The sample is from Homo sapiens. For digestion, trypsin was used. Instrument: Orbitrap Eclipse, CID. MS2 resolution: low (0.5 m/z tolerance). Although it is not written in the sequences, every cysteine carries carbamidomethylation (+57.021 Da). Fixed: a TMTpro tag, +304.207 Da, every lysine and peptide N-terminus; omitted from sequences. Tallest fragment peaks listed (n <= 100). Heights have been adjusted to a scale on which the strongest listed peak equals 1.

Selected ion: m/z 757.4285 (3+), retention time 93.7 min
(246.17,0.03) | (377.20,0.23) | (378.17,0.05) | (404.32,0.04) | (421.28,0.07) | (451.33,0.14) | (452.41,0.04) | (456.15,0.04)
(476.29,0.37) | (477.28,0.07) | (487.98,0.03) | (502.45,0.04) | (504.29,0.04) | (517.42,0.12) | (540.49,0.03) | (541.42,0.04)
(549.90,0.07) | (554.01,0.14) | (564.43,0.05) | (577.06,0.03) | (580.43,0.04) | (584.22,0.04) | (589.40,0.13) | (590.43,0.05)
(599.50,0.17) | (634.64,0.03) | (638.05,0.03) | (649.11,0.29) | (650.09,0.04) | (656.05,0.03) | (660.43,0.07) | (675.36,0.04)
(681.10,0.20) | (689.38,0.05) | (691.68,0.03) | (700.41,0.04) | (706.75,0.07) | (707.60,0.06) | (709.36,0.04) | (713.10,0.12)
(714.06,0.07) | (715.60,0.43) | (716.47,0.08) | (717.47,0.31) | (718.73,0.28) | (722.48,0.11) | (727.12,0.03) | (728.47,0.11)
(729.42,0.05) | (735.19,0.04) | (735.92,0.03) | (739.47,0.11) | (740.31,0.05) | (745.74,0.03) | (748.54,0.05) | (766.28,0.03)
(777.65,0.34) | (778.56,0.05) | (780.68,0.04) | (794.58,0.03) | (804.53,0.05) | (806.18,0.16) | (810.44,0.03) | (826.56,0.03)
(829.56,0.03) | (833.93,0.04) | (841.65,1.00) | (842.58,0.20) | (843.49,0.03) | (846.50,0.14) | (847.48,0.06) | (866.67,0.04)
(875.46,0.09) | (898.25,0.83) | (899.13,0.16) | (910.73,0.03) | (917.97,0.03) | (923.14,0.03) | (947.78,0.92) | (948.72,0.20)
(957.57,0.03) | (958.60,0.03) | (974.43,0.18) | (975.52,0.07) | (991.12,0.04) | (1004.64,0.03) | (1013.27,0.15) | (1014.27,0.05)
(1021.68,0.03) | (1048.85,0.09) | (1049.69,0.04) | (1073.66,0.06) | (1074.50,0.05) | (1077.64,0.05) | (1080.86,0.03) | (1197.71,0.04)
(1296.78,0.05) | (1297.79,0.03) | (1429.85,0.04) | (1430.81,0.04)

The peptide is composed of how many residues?
It has 18 residues.

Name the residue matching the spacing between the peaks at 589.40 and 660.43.
A residue mass of 71.04, that of alanine (A), matches the observed gap of 71.03.

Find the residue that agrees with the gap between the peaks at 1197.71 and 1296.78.
Between the peaks lies a gap of 99.07, matching valine (V), for which the residue mass is 99.07.

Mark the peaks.
  246.17 y2+ +AR
  377.20 y3+ +M
  476.29 y4+ +V
  589.40 y5+ +I
  660.43 y6+ +A
  717.47 y7+ +G
  846.50 y8+ +E
  974.43 y9+ +Q
  487.98 y9++
  1073.66 y10+ +V
  1429.85 y13+ +PCV
  715.60 y13++
  404.32 b1+ +V
  517.42 b2+ +L
  728.47 b4+ +PN
  1197.71 b8+
  599.50 b8++
  1296.78 b9+ +V
  649.11 b9++
  713.10 b10++ +Q
  777.65 b11++ +E
  806.18 b12++ +G
  898.25 b14++ +AI
  947.78 b15++ +V
  1013.27 b16++ +M
  1048.85 b17++ +A
  841.65 b13++ or b5+
  378.17 y3+ isotope
  477.28 y4+ isotope
  590.43 y5+ isotope
  729.42 b4+ isotope
  847.48 y8+ isotope
  975.52 y9+ isotope
  1074.50 y10+ isotope
  1297.79 b9+ isotope
  1430.81 y13+ isotope

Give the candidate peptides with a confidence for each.
VLPNLPCVVQEGAIVMAR, 99%

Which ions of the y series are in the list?
y2, y3, y4, y5, y6, y7, y8, y9, y10 and y13.

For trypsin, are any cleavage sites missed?
No, none.